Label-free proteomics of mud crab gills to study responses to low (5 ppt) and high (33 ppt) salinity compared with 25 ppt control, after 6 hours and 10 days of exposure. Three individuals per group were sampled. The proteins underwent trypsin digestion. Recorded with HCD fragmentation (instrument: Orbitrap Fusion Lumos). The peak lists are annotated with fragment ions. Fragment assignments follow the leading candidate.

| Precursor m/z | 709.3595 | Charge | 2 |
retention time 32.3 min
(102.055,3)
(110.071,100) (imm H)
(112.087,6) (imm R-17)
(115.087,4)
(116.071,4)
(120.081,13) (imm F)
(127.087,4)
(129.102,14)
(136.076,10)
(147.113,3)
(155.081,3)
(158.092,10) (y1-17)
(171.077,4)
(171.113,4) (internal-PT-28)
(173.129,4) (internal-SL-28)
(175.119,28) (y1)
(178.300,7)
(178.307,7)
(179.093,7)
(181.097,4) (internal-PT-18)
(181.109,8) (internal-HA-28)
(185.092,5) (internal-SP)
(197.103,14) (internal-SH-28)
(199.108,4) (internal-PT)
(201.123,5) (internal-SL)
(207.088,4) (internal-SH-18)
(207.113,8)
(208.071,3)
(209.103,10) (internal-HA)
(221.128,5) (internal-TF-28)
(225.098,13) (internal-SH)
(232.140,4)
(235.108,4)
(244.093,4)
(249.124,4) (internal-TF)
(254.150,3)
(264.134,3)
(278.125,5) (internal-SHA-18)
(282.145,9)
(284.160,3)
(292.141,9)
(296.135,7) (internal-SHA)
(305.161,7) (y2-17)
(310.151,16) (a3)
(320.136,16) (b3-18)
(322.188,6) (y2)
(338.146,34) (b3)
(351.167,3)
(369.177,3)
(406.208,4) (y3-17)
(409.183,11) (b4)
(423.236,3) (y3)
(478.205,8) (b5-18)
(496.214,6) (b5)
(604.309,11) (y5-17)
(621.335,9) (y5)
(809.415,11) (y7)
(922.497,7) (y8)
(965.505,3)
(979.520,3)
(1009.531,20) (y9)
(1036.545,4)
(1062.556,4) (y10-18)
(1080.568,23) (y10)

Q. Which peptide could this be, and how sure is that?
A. (ac)-ASHASLTSPTTFR (prob. 99%)

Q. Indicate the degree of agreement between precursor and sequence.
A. m/z calculated: 709.3571. Resulting error: +3.3 ppm.

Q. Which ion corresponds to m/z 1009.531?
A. Ion: y9. m/z: 1009.531. Corresponds to the last 9 residues (SLTSPTTFR), charge 1+.